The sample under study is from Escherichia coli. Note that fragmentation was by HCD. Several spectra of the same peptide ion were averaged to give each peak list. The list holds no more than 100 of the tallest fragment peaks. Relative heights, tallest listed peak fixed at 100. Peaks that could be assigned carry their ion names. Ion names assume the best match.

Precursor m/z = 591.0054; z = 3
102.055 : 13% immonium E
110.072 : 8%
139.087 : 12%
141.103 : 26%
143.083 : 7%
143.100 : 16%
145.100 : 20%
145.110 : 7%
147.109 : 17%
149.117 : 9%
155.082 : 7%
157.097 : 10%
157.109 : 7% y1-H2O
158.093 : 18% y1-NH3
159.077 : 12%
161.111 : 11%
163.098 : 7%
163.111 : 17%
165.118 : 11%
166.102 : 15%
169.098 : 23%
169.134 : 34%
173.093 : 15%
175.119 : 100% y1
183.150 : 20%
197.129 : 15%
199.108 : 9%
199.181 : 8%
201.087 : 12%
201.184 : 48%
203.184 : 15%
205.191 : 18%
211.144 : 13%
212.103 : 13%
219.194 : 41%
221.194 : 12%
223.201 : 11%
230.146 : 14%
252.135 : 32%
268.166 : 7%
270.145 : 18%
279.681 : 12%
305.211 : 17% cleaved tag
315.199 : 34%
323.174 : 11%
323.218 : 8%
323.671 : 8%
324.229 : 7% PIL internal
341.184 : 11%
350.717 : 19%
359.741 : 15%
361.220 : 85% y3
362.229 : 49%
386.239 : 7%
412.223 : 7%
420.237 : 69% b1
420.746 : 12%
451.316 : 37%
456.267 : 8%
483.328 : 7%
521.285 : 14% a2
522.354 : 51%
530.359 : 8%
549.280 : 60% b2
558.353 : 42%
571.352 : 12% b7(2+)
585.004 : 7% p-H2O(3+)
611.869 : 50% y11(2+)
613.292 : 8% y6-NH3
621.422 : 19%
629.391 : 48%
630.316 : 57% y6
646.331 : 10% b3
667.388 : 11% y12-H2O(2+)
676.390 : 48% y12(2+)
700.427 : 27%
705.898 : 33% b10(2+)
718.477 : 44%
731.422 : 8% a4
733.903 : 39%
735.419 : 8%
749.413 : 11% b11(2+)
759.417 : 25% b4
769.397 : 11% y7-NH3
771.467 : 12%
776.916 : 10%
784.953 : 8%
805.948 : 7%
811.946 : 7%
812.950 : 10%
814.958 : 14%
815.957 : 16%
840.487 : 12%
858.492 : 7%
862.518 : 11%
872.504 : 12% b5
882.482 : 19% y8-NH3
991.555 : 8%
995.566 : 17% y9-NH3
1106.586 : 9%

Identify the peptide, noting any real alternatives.
(+304.21)-DEPILLRPGDSVR
ID confidence: 0.99
Other candidates: -

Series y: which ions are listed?
y1, y3, y6, y11 and y12.

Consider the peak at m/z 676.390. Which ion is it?
m/z: 676.390 | Ion: y12(2+) | Description: the last 12 residues (EPILLRPGDSVR), charge 2+

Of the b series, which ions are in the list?
b1, b2, b3, b4, b5, b7, b10 and b11.